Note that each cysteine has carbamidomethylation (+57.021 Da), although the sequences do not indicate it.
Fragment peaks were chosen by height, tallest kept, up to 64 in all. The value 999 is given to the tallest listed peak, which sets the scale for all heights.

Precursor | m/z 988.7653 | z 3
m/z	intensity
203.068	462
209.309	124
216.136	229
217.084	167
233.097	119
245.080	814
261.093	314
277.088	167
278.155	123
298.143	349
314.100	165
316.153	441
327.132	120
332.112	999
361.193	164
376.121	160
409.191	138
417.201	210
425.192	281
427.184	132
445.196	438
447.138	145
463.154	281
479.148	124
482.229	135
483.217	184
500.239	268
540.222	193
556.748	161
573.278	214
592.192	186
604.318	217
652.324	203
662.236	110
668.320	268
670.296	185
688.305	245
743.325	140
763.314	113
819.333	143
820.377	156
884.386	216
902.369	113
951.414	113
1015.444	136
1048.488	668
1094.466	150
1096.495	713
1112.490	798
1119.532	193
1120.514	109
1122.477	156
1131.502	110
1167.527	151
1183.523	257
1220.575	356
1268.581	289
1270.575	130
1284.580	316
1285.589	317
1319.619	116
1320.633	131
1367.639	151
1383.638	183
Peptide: ISDEMENTSDEDSKVTAPMTDKDM(+15.99)MK
Probability correct: 0.80
Other candidates: ISDEMENTSDEDSKVTAPMTDKDMM(+15.99)K [0.20]
The doubt is over which residue is modified.
Precursor neutral mass: 2963.274 Da
Ions assigned, taking the likeliest candidate: 278.16: y2, 425.19: y3, 540.22: y4, 668.32: y5, 884.39: y7, 1015.44: y8, 1112.49: y9, 556.75: y9++, 1183.52: y10, 1284.58: y11, 1383.64: y12, 316.15: b3, 445.20: b4, 819.33: b7, 1270.58: b23++, 361.19: y3-CH4SO, 604.32: y5-CH4SO, 1048.49: y9-CH4SO, 1094.47: y9-H2O, 1119.53: y10-CH4SO, 1220.58: y11-CH4SO, 298.14: b3-H2O, 427.18: b4-H2O, 902.37: b8-H2O, 417.20: a4, 314.10: int. SDE-H2O, 332.11: int. SDE, 376.12: int. DEM, 447.14: int. SDED, 463.15: int. SDEM, 573.28: int. PMTDK, 688.31: int. PMTDKD, 1285.59: y11 isotope

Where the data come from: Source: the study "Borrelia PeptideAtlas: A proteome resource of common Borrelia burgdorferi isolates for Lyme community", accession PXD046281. The specimen is from Borreliella burgdorferi.